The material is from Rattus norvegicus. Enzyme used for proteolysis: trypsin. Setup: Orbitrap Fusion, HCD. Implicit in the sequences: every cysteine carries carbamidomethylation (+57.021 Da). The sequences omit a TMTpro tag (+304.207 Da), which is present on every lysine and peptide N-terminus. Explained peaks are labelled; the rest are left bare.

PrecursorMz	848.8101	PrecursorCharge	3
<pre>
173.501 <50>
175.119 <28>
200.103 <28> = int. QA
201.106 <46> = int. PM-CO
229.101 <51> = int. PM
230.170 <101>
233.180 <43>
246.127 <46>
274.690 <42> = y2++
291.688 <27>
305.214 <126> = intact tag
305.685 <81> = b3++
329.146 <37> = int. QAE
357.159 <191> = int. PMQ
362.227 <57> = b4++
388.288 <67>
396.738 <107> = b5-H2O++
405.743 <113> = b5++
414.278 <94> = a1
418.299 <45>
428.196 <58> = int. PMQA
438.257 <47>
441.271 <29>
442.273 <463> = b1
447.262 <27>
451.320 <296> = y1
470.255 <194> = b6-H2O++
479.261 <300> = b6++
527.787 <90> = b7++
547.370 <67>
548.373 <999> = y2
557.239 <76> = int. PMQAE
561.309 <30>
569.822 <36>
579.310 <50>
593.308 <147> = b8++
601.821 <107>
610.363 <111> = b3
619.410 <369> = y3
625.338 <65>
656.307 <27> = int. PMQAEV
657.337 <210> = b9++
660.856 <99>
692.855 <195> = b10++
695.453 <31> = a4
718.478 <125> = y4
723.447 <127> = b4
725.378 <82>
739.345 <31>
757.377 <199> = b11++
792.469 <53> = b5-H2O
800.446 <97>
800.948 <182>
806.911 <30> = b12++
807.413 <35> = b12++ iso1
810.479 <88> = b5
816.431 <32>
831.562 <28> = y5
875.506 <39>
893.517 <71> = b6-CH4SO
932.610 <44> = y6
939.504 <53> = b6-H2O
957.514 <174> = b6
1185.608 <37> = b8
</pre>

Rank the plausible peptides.
HPALSM(ox)PMQAEVTLVAPK
Confidence: 0.99

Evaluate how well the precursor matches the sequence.
The calculated value is m/z 848.8106, and the resulting error is -0.6 ppm.